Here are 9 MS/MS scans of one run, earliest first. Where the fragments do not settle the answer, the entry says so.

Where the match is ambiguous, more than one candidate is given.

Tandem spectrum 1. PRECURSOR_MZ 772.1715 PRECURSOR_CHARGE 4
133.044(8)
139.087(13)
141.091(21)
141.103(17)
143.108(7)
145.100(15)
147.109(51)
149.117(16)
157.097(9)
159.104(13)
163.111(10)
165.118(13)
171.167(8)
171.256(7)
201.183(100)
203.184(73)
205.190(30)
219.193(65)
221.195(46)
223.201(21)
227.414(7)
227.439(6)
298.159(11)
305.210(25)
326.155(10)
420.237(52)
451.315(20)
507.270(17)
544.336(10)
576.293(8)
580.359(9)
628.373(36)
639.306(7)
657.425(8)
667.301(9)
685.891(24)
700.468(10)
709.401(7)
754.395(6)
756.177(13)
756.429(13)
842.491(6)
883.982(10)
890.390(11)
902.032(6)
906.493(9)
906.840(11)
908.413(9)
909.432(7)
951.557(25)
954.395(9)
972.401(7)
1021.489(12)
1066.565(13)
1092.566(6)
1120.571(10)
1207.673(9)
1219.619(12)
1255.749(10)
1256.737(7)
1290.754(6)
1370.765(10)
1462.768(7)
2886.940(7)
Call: (+304.21)-DSC(+57.02)M(+15.99)GTLVVK(+304.21)N(+0.98)GGK(+304.21)EEK(+304.21)
How sure: secure, 99%
Annotation: 420.237 = b1, 628.373 = y6^2, 305.210 = cleaved tag, 951.557 = y9^2, 685.891 = y7^2, 451.315 = y1, 507.270 = b2, 756.429 = precursor-CH4SO^4 iso1, 756.177 = precursor-CH4SO^4, 1021.489 = b7-CH4SO, 1219.619 = b9-CH4SO, 1370.765 = y7, 1255.749 = y6, 954.395 = b6-H2O, 580.359 = y2, 667.301 = b3, 133.044 = imm. C(cam), 972.401 = b6, 709.401 = y3, 639.306 = a3, 902.032 = y8^2

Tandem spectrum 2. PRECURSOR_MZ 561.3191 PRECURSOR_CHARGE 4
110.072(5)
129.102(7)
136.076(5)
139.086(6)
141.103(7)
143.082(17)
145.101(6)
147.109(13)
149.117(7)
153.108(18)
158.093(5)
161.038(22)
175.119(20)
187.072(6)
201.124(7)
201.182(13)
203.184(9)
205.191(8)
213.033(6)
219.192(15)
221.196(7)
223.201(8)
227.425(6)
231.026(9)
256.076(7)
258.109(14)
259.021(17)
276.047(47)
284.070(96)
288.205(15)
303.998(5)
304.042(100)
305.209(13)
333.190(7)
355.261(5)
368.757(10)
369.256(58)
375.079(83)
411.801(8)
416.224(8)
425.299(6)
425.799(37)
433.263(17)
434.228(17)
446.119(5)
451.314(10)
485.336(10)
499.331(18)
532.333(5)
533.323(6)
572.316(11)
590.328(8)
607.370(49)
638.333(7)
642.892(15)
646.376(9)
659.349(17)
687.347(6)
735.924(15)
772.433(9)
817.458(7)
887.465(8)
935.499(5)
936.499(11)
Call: unknown

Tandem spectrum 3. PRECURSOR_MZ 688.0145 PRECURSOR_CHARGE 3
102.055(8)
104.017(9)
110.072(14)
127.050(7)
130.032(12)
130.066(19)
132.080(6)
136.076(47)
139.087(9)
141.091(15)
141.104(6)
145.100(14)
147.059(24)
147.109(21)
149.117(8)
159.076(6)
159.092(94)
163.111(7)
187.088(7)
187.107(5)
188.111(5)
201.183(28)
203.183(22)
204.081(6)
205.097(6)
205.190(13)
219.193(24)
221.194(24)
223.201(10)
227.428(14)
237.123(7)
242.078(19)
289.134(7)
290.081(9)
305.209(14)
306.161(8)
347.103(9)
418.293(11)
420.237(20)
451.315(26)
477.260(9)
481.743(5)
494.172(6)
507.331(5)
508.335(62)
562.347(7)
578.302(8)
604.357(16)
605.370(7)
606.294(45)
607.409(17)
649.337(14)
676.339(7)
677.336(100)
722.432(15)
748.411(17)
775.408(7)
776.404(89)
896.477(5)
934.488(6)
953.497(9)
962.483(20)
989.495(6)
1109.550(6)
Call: (+304.21)-DGEAVWFGC(+71.04)DVGK(+304.21)
How sure: probable, 90%
Annotation: 677.336 = b4, 159.092 = imm. W, 776.404 = b5, 508.335 = y2, 606.294 = b3, 451.315 = y1, 420.237 = b1, 962.483 = b6, 748.411 = a5, 607.409 = y3, 722.432 = y4, 305.209 = cleaved tag, 649.337 = a4, 290.081 = int(C(+71.04)D), 347.103 = int(GC(+71.04)D), 953.497 = y6, 477.260 = b2, 102.055 = imm. E, 578.302 = a3, 205.097 = int(FG), 934.488 = a6, 1109.550 = b7, 896.477 = y5

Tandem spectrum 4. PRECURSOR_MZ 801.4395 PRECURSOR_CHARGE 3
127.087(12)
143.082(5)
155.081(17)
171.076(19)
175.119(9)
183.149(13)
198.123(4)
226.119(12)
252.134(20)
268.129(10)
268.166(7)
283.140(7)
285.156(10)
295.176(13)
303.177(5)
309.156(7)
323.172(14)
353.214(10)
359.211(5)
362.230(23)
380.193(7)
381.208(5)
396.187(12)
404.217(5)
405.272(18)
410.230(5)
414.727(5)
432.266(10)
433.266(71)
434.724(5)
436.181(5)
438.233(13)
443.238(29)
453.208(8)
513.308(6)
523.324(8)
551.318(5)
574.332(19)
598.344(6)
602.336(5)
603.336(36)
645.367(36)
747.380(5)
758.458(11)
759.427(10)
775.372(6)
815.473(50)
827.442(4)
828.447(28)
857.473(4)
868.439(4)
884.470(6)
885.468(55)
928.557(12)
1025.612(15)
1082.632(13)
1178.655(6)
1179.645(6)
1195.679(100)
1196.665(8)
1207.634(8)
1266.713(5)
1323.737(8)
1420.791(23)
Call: (+304.21)-GAP(+15.99)GPQGPPGAP(+15.99)GPLGIAGLTGAR
How sure: favoured, 75%
Not ruled out: none of these - outside chance, 25%
Annotation: 1195.679 = y13, 433.266 = b2, 885.468 = b7, 815.473 = y9, 645.367 = y7, 603.336 = b4, 828.447 = b6, 1420.791 = y16, 362.230 = b1, 252.134 = int(GPP), 171.076 = int(P(+15.99)G), 574.332 = y6, 405.272 = a2, 155.081 = int(GP), 1025.612 = y11, 323.172 = int(PPGA), 438.233 = int(P(+15.99)GPLG), 1082.632 = y12, 396.187 = int(P(+15.99)GPQ), 127.087 = int(GP-CO), 928.557 = y10, 226.119 = int(PQ), 758.458 = y8, 268.129 = int(P(+15.99)GP), 759.427 = y17^2, 175.119 = y1, 453.208 = int(P(+15.99)GPQG), 1207.634 = b11, 1323.737 = y15, 309.156 = int(GPPG), 283.140 = int(GPQ), 268.166 = int(GPL), 380.193 = int(PQGP), 1179.645 = a11, 598.344 = y13^2, 513.308 = y11^2, 1178.655 = y13-NH3, 551.318 = int(P(+15.99)GPLGI), 1266.713 = y14, 143.082 = int(P(+15.99)G-CO), 303.177 = y3, 198.123 = int(PQ-CO), 857.473 = a7, 868.439 = b7-NH3

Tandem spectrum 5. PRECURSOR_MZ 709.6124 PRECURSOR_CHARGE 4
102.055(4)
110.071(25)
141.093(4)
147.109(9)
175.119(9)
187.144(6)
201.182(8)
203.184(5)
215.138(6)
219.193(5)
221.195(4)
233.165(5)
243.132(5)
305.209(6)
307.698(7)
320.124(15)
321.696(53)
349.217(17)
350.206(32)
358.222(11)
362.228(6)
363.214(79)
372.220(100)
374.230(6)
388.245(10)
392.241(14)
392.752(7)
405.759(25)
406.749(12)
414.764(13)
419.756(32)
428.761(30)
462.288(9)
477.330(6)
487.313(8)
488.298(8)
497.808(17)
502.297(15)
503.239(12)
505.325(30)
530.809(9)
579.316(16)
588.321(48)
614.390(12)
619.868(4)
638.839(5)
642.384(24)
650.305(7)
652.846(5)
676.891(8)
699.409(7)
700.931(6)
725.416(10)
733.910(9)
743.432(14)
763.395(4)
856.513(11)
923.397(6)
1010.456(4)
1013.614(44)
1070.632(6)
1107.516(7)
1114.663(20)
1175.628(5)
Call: (+304.21)-GK(+304.21)EAPFNNFNPSC(+57.02)LFPAC(+57.02)R as its M+1 isotope
How sure: probable, 85%
Not ruled out: none of these - outside chance, 15%
Species: Capra hircus
Annotation: 497.808 = b4^2, 503.239 = y4, 733.910 = b8^2, 175.119 = y1, 462.288 = b3^2, 676.891 = b7^2, 1107.516 = y9, 650.305 = y5, 362.228 = b1, 102.055 = imm. E, 763.395 = y6, 1010.456 = y8, 619.868 = b6^2

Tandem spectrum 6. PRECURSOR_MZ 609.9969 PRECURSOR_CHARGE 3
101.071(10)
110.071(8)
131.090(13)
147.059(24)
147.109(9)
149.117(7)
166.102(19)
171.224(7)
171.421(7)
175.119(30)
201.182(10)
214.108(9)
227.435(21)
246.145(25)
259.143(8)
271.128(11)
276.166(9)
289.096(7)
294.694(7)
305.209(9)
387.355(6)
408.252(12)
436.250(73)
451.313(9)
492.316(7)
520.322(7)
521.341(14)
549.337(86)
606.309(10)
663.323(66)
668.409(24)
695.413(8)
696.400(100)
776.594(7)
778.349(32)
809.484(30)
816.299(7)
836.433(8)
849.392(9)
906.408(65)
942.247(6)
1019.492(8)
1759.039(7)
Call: (+304.21)-MLFLLGADGGC(+71.04)VTR
How sure: favoured, 70%
Not ruled out: none of these - outside chance, 30%
Annotation: 696.400 = b3, 549.337 = b2, 436.250 = b1, 663.323 = y6, 906.408 = y9, 778.349 = y7, 175.119 = y1, 809.484 = b4, 668.409 = a3, 521.341 = a2, 408.252 = a1, 606.309 = y5, 849.392 = y8, 276.166 = y2, 259.143 = y2-NH3, 1019.492 = y10, 289.096 = int(GGC(+71.04))

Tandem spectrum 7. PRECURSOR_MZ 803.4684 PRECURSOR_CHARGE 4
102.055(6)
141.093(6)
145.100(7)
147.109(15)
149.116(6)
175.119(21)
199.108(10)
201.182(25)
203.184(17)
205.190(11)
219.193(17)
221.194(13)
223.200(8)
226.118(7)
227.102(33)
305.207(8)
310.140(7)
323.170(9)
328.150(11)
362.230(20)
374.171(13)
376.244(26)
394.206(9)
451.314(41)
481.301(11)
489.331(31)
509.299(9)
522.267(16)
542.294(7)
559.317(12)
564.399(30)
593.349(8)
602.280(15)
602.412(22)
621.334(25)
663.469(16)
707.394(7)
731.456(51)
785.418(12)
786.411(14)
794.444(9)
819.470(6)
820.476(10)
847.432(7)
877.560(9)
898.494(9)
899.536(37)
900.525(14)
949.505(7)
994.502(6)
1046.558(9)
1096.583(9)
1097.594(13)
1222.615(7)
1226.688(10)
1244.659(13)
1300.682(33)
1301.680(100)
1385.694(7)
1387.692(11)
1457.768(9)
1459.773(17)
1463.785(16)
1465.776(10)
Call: (+304.21)-ALLEPAPETPPQAQVPEFIDVVLK(+304.21) as its M+1 isotope
How sure: probable, 85%
Not ruled out: none of these - outside chance, 15%
Annotation: 731.456 = b4, 451.314 = y1, 899.536 = b6, 489.331 = b2, 564.399 = y2, 376.244 = b1, 621.334 = int(PPQAQV), 602.412 = b3, 522.267 = int(PPQAQ), 663.469 = y3, 602.280 = int(PEFID), 374.171 = int(PEF), 328.150 = int(PET), 1226.688 = b9, 323.170 = int(PPQ), 877.560 = y5, 394.206 = int(PPQA), 310.140 = int(PET-H2O), 102.055 = imm. E

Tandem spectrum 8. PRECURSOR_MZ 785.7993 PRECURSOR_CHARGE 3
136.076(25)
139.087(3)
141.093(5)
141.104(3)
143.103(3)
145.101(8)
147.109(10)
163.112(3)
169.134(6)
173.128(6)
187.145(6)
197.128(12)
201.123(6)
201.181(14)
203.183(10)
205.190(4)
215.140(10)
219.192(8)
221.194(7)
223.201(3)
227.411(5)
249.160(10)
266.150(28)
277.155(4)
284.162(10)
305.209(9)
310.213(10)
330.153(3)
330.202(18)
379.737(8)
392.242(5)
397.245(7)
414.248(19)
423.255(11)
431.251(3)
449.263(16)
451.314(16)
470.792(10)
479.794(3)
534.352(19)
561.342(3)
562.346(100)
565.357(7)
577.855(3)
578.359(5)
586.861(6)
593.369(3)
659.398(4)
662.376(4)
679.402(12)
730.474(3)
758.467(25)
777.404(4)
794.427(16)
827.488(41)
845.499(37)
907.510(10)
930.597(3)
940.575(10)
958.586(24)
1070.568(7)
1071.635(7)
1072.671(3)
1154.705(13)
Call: (+304.21)-SGLPVSLLTLYLDNNK(+304.21)
How sure: secure, 99%
Annotation: 562.346 = b3, 827.488 = b6-H2O, 845.499 = b6, 758.467 = b5, 136.076 = imm. Y, 958.586 = b7, 534.352 = a3, 451.314 = y1, 449.263 = b2, 794.427 = y4, 1154.705 = b9-H2O, 679.402 = y3, 197.128 = int(PV), 249.160 = int(LY-CO), 907.510 = y5, 940.575 = b7-H2O, 305.209 = cleaved tag, 397.245 = int(LPVS), 1070.568 = y6, 565.357 = y2, 169.134 = int(PV-CO), 201.123 = int(SL), 173.128 = int(SL-CO), 392.242 = b1, 277.155 = int(LY), 777.404 = y4-NH3, 662.376 = y3-NH3, 659.398 = b4, 730.474 = a5, 431.251 = b2-H2O

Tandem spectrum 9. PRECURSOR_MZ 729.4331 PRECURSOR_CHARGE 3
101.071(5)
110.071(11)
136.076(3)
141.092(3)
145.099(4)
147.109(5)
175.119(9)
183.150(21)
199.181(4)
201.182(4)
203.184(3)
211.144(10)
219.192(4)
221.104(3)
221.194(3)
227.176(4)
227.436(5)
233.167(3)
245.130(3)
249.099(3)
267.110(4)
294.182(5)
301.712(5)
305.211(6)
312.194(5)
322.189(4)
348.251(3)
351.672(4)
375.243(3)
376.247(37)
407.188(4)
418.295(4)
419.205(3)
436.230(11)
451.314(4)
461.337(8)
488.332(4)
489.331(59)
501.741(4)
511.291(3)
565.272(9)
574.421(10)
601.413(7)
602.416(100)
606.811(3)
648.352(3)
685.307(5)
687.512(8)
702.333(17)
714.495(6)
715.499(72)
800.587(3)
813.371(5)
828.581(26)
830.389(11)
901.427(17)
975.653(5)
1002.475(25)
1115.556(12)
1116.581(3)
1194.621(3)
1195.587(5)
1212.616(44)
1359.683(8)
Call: (+304.21)-AIILLASN(+0.98)EM(+15.99)TRVK(+304.21) as its M+2 isotope
How sure: outside chance, 35%
Not ruled out: none of these - favoured, 65%
Annotation: 602.416 = b3, 715.499 = b4, 489.331 = b2, 376.247 = b1, 828.581 = b5, 574.421 = a3, 461.337 = a2, 305.211 = cleaved tag, 227.176 = int(II), 199.181 = int(II-CO), 451.314 = y1, 348.251 = a1, 800.587 = a5

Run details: The origin of the sample is Capra hircus. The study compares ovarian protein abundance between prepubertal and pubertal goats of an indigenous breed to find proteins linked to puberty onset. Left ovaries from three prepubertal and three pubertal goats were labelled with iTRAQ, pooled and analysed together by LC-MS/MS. Experimental condition: strain: Anhui white goat; material: ovary; itraq mix: prepubertal and pubertal ovaries. Proteolysis: trypsin. Data were collected on Q Exactive HF.